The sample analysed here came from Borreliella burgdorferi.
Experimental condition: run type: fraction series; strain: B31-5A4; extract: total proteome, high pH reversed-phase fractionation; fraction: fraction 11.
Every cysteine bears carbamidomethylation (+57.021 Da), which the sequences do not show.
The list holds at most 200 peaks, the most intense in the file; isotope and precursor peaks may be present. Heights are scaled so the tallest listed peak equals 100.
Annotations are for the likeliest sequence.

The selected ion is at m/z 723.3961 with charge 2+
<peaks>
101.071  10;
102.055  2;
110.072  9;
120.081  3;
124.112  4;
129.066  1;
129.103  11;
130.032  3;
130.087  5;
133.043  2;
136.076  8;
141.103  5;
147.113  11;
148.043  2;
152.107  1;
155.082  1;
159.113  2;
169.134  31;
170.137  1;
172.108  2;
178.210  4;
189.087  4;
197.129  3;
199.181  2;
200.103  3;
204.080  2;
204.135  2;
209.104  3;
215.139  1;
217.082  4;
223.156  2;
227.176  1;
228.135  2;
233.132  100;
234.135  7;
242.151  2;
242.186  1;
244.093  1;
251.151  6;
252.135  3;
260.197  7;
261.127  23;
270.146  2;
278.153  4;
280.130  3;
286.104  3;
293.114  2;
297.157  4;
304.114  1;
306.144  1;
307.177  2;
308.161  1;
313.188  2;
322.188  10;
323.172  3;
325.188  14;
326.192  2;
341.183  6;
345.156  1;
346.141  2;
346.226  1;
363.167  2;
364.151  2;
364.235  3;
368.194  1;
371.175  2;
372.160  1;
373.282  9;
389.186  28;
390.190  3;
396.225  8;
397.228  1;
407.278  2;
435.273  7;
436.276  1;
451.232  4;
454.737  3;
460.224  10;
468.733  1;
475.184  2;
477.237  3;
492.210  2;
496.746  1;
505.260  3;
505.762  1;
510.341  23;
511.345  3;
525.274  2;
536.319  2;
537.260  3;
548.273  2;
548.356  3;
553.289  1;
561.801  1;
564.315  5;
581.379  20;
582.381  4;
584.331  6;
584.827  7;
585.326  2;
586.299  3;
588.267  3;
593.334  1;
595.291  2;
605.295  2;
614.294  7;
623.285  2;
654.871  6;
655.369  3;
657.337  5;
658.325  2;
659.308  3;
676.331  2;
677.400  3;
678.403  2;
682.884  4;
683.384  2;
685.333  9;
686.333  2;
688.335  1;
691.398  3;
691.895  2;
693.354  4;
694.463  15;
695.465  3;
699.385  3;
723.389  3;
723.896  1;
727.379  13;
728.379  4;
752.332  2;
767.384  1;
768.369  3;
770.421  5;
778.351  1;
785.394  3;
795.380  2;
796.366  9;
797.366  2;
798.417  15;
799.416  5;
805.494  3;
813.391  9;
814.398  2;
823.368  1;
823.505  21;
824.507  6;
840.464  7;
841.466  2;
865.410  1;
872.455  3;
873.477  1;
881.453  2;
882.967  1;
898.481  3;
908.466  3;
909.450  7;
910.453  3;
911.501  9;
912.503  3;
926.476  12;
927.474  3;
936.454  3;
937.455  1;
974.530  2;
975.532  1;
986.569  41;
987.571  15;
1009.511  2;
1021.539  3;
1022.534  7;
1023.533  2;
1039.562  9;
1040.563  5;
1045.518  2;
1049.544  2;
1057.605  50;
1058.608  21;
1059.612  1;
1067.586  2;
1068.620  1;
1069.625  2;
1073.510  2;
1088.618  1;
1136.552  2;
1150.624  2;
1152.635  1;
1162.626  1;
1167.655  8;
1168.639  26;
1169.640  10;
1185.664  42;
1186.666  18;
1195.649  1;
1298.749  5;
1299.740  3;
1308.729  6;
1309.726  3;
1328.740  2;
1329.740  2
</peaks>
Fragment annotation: immonium Q at 101.071 | immonium E at 102.055 | immonium H at 110.072 | y1-H2O at 129.103 | y1-NH3 at 130.087 | immonium Y at 136.076 | y1 at 147.113 | QA-CO internal at 172.108 | b2-CH4SO at 197.129 | LI-CO internal at 199.181 | QA internal at 200.103 | AH internal at 209.104 | HL-CO internal at 223.156 | LI internal at 227.176 | a2 at 233.132 | a2 13C at 234.135 | IQ internal at 242.151 | y2-H2O at 242.186 | HL internal at 251.151 | y2 at 260.197 | b2 at 261.127 | YE internal at 293.114 | IQA internal at 313.188 | IAH internal at 322.188 | b3-CH4SO at 325.188 | b3-CH4SO 13C at 326.192 | AYE-H2O internal at 346.141 | QAY internal at 363.167 | AYE internal at 364.151 | HLI internal at 364.235 | b3-H2O at 371.175 | b3-NH3 at 372.160 | y3 at 373.282 | b3 at 389.186 | b3 13C at 390.190 | b4-CH4SO at 396.225 | b4-CH4SO 13C at 397.228 | IAHL internal at 435.273 | IAHL internal 13C at 436.276 | EIAH internal at 451.232 | b4 at 460.224 | AYEI internal at 477.237 | QAYE internal at 492.210 | y4 at 510.341 | y4 13C at 511.345 | b9 2+ at 537.260 | y5 at 581.379 | y5 13C at 582.381 | y10-H2O 2+ at 584.331 | y10-NH3 2+ at 584.827 | y10-NH3 2+ 13C at 585.326 | y10 2+ at 593.334 | a5 at 595.291 | b5 at 623.285 | b6-CH4SO at 688.335 | precursor-CH4SO 2+ at 691.398 | precursor-CH4SO 2+ 13C at 691.895 | y6 at 694.463 | y6 13C at 695.465 | precursor 2+ at 723.389 | precursor 2+ 13C at 723.896 | b6 at 752.332 | y7-H2O at 805.494 | y7 at 823.505 | y7 13C at 824.507 | b7 at 865.410 | b8-CH4SO at 872.455 | a8 at 908.466 | b8 at 936.454 | b8 13C at 937.455 | y8 at 986.569 | y8 13C at 987.571 | b9-CH4SO at 1009.511 | a9 at 1045.518 | y9 at 1057.605 | y9 13C at 1058.608 | y9 13C2 at 1059.612 | b9 at 1073.510 | y10-H2O at 1167.655 | y10-NH3 at 1168.639 | y10-NH3 13C at 1169.640 | y10 at 1185.664 | y10 13C at 1186.666 | y11 at 1298.749 | y11 13C at 1299.740
Peptide matches:
* M(+15.99)IQAYEIAHLIK: almost certain
Calculated mass: 1444.7748 Da
Mass error: +2.0 ppm
Bonds covered: 11 of 11
Measured neutral mass: 1444.778 Da